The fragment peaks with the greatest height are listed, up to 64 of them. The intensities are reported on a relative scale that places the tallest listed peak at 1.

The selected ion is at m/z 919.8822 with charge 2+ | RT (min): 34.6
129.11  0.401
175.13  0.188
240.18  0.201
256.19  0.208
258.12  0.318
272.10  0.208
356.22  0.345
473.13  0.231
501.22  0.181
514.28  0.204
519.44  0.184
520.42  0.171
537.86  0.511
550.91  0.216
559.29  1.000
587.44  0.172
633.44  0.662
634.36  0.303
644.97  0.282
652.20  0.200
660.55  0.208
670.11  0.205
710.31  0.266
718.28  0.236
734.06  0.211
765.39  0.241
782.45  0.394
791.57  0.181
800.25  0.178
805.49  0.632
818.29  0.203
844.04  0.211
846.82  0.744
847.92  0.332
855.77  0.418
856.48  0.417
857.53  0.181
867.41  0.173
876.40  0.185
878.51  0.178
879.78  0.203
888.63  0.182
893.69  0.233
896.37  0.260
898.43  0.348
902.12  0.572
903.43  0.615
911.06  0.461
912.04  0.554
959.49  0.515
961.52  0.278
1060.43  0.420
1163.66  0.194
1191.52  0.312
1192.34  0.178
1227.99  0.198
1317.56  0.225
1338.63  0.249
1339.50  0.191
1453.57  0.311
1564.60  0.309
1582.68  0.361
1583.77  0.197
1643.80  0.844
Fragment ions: 959.49 y8, 911.06 prec-H2O^2+, 1060.43 y9, 855.77 y14^2+, 129.11 y1-H2O, 782.45 b13^2+, 1582.68 y13, 1191.52 y10, 1453.57 y12, 710.31 y6-NH3, 1338.63 y11, 718.28 y12-H2O^2+ or b12^2+, 670.11 y11^2+, 240.18 b2-NH3, 1583.77 y13 iso1, 1339.50 y11 iso1, 519.44 y4, 501.22 b4, 1192.34 y10 iso1, 587.44 y10-H2O^2+
Proposed peptide: KQEDFMTTMDANEEK plus a sodium ion in place of a proton (+21.982 Da), site not determined (90%)
Organism: Homo sapiens
Precursor neutral mass: 1837.750 Da

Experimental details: Biological source: Homo sapiens. The enzyme used for digestion was trypsin. Spectra were acquired by HCD fragmentation; the instrument was Orbitrap Fusion. Expect fragment mass errors of up to 0.5 m/z.